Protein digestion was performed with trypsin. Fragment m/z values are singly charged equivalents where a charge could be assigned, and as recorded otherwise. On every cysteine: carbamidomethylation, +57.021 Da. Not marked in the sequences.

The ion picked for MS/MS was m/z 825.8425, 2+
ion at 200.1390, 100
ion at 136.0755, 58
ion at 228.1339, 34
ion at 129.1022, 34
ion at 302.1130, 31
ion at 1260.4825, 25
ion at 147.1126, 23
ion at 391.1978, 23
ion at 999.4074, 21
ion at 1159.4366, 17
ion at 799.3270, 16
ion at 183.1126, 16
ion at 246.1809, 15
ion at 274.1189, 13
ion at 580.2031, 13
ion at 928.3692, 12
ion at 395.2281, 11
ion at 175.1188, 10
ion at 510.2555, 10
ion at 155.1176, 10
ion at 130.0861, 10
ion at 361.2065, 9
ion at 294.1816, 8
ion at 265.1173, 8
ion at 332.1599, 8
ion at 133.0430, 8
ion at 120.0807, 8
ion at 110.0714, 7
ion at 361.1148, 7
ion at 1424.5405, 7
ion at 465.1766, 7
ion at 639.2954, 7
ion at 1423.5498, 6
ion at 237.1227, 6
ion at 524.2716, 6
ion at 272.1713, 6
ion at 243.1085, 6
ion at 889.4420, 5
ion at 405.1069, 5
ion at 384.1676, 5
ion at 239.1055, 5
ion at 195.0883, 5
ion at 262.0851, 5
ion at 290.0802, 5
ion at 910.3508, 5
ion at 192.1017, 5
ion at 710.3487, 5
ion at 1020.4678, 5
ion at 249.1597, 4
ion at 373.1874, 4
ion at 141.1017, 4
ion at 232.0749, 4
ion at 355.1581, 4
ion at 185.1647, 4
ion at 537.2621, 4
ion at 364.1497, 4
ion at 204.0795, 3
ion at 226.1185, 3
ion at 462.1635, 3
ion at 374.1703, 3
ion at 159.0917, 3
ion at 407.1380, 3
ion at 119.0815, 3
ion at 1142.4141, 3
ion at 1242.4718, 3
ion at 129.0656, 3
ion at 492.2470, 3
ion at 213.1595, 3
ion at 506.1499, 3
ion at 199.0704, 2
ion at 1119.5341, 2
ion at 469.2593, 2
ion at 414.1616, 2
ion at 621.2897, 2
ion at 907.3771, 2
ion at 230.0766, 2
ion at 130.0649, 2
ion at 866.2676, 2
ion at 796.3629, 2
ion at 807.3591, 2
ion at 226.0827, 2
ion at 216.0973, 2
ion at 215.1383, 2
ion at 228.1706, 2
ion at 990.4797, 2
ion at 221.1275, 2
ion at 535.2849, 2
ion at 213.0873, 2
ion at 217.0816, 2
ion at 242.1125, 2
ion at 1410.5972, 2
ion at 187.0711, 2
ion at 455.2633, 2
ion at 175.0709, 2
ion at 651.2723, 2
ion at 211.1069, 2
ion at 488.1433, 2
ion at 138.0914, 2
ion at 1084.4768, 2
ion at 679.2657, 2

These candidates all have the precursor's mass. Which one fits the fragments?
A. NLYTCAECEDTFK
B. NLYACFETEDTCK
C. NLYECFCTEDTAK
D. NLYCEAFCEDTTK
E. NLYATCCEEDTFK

A, NLYTCAECEDTFK. Matched fragment ions of the b and y series: 14 for A, 6 for B, 5 for C, 5 for D and 10 for E.

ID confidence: 0.99
Labelled peaks:
147.11 y1
294.18 y2
395.23 y3
510.26 y4
639.30 y5
799.33 y6
928.37 y7
999.41 y8
1159.44 y9
1260.48 y10
1423.55 y11
228.13 b2
391.20 b3
492.25 b4
129.10 y1-H2O
130.09 y1-NH3
621.29 y5-H2O
1142.41 y9-NH3
1242.47 y10-H2O
211.11 b2-NH3
373.19 b3-H2O
374.17 b3-NH3
200.14 a2
199.07 int DT-H2O
204.08 int CA-CO
217.08 int DT
232.07 int CA
237.12 int YT-CO
262.09 int TC
265.12 int YT
290.08 int EC
361.11 int CAE
364.15 int DTF
405.11 int CED
462.16 int TCAE
120.08 Imm-F
133.04 Imm-C(cam)
136.08 Imm-Y